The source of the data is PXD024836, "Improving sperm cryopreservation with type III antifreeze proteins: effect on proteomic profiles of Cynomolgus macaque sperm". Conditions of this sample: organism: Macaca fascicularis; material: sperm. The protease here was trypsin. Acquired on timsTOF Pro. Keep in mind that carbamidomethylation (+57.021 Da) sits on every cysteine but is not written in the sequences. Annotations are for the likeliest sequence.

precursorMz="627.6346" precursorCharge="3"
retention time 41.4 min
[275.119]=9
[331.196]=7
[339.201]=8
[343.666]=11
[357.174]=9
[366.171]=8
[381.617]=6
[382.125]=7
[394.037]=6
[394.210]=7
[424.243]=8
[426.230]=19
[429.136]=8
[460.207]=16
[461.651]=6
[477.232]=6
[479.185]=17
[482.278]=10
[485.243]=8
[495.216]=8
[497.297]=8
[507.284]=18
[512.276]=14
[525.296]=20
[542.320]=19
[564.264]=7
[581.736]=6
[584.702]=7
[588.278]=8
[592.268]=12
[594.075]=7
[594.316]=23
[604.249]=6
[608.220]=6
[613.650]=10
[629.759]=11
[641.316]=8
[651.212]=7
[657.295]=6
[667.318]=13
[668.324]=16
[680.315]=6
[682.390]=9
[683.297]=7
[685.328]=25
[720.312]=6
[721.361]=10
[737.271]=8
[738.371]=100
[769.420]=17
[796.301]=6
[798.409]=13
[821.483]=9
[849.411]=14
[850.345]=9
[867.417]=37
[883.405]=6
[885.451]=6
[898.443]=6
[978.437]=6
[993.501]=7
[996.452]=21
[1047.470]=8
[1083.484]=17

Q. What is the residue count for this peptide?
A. It has 16 residues.

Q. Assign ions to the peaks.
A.
y4 512.276
y5 641.316
y6 738.371
y7 867.417
y8 996.452
y9 1083.484
b3 339.201
b4 426.230
b5 525.296
b6 685.328
b7 798.409
b8 885.451
y7-H2O 849.411
y8-H2O 978.437
y15-H2O++ 883.405
b5-H2O 507.284
b6-H2O 667.318
int(DHI) 366.171
int(PEDH) 479.185
int(EDHI) 495.216
int(PEDHI) 592.268

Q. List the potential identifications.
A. PQLSVCLSEEPEDHIK
ID confidence: high, 99%

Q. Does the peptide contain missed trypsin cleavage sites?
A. No.

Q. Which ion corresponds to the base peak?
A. The ion observed at m/z 738.371 is y6. It represents the last 6 residues (PEDHIK), charge 1+.

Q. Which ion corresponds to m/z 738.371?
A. Ion: y6. m/z: 738.371. Corresponds to the last 6 residues (PEDHIK), charge 1+.